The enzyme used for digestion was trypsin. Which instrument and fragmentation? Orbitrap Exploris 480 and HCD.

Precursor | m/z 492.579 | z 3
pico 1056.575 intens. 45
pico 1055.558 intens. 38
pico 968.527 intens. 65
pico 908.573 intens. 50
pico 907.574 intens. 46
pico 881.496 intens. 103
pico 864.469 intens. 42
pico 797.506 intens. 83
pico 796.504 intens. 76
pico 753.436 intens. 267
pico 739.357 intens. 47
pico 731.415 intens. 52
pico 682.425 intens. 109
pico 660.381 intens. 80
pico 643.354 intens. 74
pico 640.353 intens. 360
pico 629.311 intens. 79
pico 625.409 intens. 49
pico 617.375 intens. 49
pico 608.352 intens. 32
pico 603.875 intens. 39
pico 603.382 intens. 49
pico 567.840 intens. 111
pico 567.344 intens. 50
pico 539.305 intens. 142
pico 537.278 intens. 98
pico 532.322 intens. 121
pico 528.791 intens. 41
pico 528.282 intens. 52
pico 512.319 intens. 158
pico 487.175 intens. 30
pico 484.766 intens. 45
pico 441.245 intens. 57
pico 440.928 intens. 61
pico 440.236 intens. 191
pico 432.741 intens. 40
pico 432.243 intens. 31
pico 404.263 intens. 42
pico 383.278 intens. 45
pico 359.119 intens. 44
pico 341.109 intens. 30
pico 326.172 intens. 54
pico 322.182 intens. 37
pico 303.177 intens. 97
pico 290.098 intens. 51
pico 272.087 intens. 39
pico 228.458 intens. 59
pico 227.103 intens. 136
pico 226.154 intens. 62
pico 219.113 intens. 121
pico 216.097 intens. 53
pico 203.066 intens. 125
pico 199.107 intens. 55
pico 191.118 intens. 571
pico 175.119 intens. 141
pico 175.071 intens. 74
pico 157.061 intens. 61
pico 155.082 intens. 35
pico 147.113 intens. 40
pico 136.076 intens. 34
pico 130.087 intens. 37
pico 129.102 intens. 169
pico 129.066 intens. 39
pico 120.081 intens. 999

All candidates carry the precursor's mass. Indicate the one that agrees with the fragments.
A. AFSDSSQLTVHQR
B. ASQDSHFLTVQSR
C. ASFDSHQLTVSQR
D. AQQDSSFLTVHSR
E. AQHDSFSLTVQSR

AFSDSSQLTVHQR, listed as A. Matched b and y ions stand at 13 for A, 1 for B, 6 for C, 1 for D and 1 for E.

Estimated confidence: 99%
Ion assignments: F immonium 120.081; int SS-18 157.061; int SS 175.071; y1 175.119; a2 191.118; int SD 203.066; int SQ 216.097; b2 219.113; int SDS-18 272.087; int SDS 290.098; y2 303.177; y7-18^2 432.243; y7-17^2 432.741; y3 440.236; y8^2 484.766; y9^2 528.282; y4 539.305; y11^2 629.311; y5 640.353; y6 753.436; y7-17 864.469; y7 881.496; y8 968.527; y9 1055.558
Probable second peptide in the scan: RLLELGPKPEVAQQTRK, charge 4, m/z 491.54; its peaks: y1 147.113; b3 383.278; y3 404.263; b4 512.319; y4 532.322; y5 660.381; b6 682.425; y6 731.415; b8 907.574; y9 1056.575